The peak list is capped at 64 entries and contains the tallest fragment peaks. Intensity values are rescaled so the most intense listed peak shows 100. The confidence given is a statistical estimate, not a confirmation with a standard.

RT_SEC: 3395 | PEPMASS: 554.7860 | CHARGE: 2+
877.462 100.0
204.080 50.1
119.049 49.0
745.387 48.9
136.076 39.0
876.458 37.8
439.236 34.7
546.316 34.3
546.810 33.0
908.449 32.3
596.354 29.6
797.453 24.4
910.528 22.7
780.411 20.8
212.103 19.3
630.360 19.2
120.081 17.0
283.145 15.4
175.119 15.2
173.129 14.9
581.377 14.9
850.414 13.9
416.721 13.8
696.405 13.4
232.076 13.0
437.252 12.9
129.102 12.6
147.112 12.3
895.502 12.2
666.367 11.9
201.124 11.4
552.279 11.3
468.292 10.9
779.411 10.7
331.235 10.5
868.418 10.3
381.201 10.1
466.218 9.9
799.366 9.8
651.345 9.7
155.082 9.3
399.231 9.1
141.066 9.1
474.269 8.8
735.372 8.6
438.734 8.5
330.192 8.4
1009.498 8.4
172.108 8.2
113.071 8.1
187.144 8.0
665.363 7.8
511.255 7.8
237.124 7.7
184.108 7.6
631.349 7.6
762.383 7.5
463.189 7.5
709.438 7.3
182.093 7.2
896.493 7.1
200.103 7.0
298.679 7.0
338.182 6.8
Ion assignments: 136.076 = Y immonium, 173.129 = a(2), 175.119 = y(1), 201.124 = b(2), 474.269 = y(4), 630.360 = y(6), 745.387 = y(7), 908.449 = y(8), 1009.498 = y(9)
Top candidate: VTYN(+0.98)GVEIGR [99%]
Molecular formula: C48H77N13O17
Monoisotopic mass: 1107.5560 Da
Mass error: +1.3 ppm
Share of listed intensity explained: 18%
Bond coverage: 6 of 9
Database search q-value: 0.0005

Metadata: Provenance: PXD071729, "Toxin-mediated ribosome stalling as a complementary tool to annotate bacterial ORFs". The sample was sourced from Mycobacterium tuberculosis H37Rv. The proteins were cleaved with trypsin. Run on Orbitrap Eclipse.